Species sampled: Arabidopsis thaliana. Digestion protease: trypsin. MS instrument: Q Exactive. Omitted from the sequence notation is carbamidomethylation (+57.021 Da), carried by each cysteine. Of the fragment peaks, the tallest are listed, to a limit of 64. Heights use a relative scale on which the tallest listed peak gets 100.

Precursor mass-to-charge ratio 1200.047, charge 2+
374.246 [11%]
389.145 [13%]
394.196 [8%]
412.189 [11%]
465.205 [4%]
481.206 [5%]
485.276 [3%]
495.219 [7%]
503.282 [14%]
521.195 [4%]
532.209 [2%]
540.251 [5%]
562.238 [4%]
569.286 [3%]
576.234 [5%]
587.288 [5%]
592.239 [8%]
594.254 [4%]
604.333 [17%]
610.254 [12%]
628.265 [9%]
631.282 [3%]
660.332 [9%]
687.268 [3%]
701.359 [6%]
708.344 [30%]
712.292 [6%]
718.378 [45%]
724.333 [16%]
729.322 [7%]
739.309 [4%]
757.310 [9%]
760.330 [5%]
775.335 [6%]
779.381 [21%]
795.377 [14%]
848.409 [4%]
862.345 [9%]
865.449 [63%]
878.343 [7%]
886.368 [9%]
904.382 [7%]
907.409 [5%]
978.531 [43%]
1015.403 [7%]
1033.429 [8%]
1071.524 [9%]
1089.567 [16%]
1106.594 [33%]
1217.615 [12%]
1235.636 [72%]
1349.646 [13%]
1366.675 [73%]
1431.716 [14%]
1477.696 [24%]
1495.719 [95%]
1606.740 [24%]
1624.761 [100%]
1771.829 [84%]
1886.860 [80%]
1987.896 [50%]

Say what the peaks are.
374.246 -> y3; 503.282 -> y4; 604.333 -> y5; 718.378 -> y6; 865.449 -> y7; 978.531 -> y8; 1106.594 -> y9; 1235.636 -> y10; 1366.675 -> y11; 1495.719 -> y12; 1624.761 -> y13; 1771.829 -> y14; 1886.860 -> y15; 1987.896 -> y16; 412.189 -> b3; 628.265 -> b5; 775.335 -> b6; 904.382 -> b7; 1033.429 -> b8; 485.276 -> y4-H2O; 1089.567 -> y9-NH3; 1217.615 -> y10-H2O; 1349.646 -> y11-NH3; 1477.696 -> y12-H2O; 1606.740 -> y13-H2O; 610.254 -> b5-H2O; 886.368 -> b7-H2O; 1015.403 -> b8-H2O; 465.205 -> TTDF internal; 521.195 -> DFEE internal

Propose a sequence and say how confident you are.
FYTTDFEEMEQLFNTEINK
Conf.: 0.99
Other candidates: -

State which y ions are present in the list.
y3, y4, y5, y6, y7, y8, y9, y10, y11, y12, y13, y14, y15 and y16.